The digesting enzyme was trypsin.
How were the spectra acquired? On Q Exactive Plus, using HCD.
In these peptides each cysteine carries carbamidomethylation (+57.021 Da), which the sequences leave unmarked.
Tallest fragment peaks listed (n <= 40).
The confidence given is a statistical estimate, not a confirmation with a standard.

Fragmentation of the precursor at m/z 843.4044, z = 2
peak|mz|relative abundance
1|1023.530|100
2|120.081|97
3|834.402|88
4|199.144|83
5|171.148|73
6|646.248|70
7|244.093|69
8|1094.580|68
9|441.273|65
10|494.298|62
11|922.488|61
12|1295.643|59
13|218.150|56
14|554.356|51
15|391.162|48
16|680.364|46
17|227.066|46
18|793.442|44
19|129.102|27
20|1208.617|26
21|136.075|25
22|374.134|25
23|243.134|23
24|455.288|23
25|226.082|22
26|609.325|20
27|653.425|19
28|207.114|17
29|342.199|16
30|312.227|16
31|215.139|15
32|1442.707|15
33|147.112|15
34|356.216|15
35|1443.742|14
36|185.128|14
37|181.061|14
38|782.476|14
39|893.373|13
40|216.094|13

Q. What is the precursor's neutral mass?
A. First m/z − 1.00728, then × 2: 1684.794 Da.

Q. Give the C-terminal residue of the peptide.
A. Lysine, i.e. K.

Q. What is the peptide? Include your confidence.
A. QDFSNATELADYLAK, 0.99

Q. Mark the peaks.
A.
120.08,imm(F)
129.10,y1-H2O
136.08,imm(Y)
147.11,y1
185.13,internal LA
215.14,internal EL-CO
216.09,a2
218.15,y2
226.08,b2-H2O
227.07,b2-NH3
243.13,internal EL
244.09,b2
374.13,b3-NH3
391.16,b3
494.30,y4
609.33,y5
646.25,b6-NH3
680.36,y6
793.44,y7
834.40,prec-H2O²⁺
893.37,b8
922.49,y8
1023.53,y9
1094.58,y10
1208.62,y11
1295.64,y12
1442.71,y13